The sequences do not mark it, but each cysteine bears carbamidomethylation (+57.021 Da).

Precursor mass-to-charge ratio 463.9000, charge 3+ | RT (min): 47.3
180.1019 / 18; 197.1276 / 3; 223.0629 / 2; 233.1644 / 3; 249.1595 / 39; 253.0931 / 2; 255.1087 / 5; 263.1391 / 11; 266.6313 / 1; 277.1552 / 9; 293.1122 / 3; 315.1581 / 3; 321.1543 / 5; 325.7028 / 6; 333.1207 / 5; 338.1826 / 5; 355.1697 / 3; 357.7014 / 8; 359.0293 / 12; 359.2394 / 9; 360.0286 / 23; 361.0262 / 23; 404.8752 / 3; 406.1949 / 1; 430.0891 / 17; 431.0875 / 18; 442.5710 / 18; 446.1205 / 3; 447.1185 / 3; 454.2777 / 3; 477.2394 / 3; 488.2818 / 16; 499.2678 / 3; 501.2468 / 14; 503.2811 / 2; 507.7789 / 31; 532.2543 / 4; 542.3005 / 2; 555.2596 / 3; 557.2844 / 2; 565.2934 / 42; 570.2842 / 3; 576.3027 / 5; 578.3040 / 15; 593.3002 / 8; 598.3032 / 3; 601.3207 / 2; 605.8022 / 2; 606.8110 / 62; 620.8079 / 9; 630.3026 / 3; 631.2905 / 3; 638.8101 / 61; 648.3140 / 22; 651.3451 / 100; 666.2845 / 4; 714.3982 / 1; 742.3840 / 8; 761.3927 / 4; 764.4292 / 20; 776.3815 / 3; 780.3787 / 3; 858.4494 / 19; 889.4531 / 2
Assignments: 197.1276 = b2-CH4SO, 266.6313 = b4++, 315.1581 = b5++, 321.1543 = y2-NH3, 338.1826 = y2, 442.5710 = precursor-CH4SO+++, 499.2678 = y7-NH3++, 501.2468 = y3, 507.7789 = y7++, 532.2543 = b4, 565.2934 = y8++, 606.8110 = y9-CH4SO++, 630.3026 = y9-NH3++, 631.2905 = y4-NH3, 638.8101 = y9++, 648.3140 = y4, 714.3982 = a6, 742.3840 = b6, 761.3927 = y5, 858.4494 = y6, 889.4531 = b7
Peptide call: LM[+15.9949]DRPIFYYR
Certainty: highly likely
PTMs: oxidation on M2 | Chemical formula: C65H96N16O16S | Calculated mass: 1388.6911 Da | Precursor mass error: -9.3 ppm | Share of listed intensity explained: 42% | Bonds covered: 8 of 9 | Stretches of unproven order: Y9-R10

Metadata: The sample derives from Homo sapiens. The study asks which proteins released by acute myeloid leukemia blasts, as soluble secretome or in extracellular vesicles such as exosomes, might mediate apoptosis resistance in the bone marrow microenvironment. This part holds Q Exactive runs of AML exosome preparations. The sample: material: exosomes (extracellular vesicles) from AML blasts; clinical group: acute myeloid leukemia; method: LC-MS/MS, Q Exactive. Digested with trypsin. Precursors were fragmented using HCD.